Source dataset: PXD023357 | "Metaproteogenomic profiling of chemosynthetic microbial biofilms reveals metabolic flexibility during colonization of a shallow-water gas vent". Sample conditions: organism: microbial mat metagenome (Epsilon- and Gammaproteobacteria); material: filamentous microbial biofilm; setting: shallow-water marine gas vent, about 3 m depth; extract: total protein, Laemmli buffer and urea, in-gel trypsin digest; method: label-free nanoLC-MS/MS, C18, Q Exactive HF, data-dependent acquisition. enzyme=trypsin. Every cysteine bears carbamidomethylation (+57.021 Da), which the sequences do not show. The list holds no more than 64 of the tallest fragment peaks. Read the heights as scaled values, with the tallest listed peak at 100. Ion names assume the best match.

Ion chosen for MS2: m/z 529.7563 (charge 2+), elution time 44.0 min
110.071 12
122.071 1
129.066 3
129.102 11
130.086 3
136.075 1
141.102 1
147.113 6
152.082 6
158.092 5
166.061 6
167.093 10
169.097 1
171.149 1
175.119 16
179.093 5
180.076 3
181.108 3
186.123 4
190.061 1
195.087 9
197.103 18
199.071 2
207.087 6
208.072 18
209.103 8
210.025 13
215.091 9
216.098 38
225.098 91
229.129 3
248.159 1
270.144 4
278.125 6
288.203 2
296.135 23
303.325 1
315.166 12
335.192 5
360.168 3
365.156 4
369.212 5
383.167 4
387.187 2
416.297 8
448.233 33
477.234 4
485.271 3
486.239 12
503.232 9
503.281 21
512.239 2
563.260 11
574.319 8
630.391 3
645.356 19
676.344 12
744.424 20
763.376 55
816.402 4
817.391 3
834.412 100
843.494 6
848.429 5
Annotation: 110.071 immonium H, 158.092 y1-NH3, 175.119 y1, 181.108 int. HA-CO, 197.103 a2, 207.087 b2-H2O, 209.103 int. HA, 225.098 b2, 229.129 y2-NH3, 278.125 b3-H2O, 296.135 b3, 360.168 y3-NH3, 365.156 b4-H2O, 383.167 b4, 387.187 int. ASID, 448.233 y4, 477.234 y9-H2O^2+, 486.239 y9^2+, 563.260 y5, 676.344 y6, 763.376 y7, 816.402 y8-H2O, 817.391 y8-NH3, 834.412 y8
Leading candidate: SHASIDAMAR, probability 99%
Formula: C42H71N15O15S | Precursor error: +0.5 ppm | Explained intensity: 60% | Observed mass: 1057.498 Da